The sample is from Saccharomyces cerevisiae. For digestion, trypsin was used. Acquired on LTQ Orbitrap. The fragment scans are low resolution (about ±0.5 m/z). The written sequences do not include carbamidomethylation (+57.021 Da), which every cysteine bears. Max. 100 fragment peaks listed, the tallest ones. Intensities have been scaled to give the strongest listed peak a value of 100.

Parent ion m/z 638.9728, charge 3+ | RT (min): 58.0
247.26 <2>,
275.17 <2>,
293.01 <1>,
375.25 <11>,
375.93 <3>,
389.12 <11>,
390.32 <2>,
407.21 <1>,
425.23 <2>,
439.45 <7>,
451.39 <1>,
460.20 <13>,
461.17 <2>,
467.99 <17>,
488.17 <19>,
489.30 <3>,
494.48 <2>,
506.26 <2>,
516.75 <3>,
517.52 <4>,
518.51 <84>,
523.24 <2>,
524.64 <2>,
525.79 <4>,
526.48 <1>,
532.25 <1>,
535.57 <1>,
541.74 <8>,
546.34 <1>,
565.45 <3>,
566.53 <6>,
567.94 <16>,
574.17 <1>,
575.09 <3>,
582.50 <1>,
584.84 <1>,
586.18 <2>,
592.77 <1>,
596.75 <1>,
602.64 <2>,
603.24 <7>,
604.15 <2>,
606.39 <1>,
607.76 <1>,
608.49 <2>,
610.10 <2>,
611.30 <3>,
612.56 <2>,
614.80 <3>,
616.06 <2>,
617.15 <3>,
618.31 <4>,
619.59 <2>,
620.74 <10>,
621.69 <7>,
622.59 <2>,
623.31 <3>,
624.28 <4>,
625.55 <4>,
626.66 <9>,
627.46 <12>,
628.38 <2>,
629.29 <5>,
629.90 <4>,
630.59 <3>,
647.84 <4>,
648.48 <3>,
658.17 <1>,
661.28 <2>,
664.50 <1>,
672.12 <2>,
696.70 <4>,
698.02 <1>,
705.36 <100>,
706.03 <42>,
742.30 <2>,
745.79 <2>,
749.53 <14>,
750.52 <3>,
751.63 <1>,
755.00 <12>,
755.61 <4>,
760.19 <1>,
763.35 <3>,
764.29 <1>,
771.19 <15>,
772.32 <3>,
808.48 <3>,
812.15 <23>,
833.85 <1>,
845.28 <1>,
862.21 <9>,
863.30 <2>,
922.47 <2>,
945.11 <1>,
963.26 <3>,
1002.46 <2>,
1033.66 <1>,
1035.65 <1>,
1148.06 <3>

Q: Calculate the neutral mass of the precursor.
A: A neutral mass of 1913.897 Da follows from (m/z − 1.00728) × 3.

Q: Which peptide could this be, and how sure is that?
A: EYNVDCVTGKPQVSYR
Probability: 99%

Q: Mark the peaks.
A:
ion	m/z
b2-H2O	275.17
y6(2+)	375.25
b3-H2O	389.12
y3	425.23
y8(2+)	467.99
b4-H2O	488.17
b4-H2O+i	489.30
y9(2+)	518.51
y14(3+)	541.74
y10(2+)	567.94
b5-H2O	603.24
b5-H2O+i	604.15
y11(2+)	647.84
y12(2+)	705.36
y6	749.53
y6+i	750.52
y13(2+)	755.00
b6-H2O	763.35
b6-H2O+i	764.29
y14(2+)	812.15
b15-H2O(2+) or b7-H2O	862.21

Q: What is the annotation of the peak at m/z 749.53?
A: You are looking at y6 at m/z 749.53, which corresponds to the last 6 residues (PQVSYR), charge 1+.

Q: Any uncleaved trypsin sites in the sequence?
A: None were missed.